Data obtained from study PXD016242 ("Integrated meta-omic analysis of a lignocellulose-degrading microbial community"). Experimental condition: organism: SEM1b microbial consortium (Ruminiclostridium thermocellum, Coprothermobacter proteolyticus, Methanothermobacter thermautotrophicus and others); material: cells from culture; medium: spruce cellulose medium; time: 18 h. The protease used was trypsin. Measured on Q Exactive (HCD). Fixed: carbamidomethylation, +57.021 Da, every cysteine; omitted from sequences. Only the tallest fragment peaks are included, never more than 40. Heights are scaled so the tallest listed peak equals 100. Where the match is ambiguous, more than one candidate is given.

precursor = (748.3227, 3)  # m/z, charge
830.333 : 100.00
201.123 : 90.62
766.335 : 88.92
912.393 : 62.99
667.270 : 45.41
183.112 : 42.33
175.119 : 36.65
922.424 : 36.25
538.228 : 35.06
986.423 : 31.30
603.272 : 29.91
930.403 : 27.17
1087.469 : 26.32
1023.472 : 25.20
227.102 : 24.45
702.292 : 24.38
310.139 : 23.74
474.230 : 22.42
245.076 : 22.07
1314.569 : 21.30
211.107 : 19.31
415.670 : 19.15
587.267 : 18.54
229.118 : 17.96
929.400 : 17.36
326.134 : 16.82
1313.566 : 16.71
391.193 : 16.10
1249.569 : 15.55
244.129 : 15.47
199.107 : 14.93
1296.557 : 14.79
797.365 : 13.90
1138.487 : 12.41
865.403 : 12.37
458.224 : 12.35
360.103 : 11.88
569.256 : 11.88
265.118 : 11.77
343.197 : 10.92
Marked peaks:
- y_1, 175.12
- y_3, 391.19
- y_4, 538.23
- y_5, 667.27
- y_6, 830.33
- y_6(2+), 415.67
- y_7, 929.40
- y_8, 986.42
- y_9, 1087.47
- y_11, 1313.57
- b_2, 229.12
- b_8, 930.40
- b_12, 1314.57
- y_4-64, 474.23
- y_5-64, 603.27
- y_6-64, 766.34
- y_7-64, 865.40
- y_8-64, 922.42
- y_9-64, 1023.47
- y_11-64, 1249.57
- b_2-18, 211.11
- b_3-18, 326.13
- b_7-18, 797.37
- b_8-18, 912.39
- b_10-18, 1138.49
- b_12-18, 1296.56
- a_2, 201.12
- internal PE-28, 199.11
- internal PE, 227.10
- internal DK, 244.13
- internal DE, 245.08
- internal DKV, 343.20
- internal DED, 360.10
- internal DKVD, 458.22
Proposed peptide: EVDEDKVDPETGVYEM(ox)TDR
Certainty: 90%
Modified residues: oxidation on M16
Chemical formula: C92H143N23O40S
Calculated monoisotopic mass: 2241.9583 Da
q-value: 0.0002
Source protein: Protein translocase subunit SecD (secD, A3DDV9)
Position in protein: 132-150
Protein's organism: Acetivibrio thermocellus
Neutral mass: 2241.946 Da
Order not shown by the fragments: E1-V2, D3-D8, P9-E10, T17-D18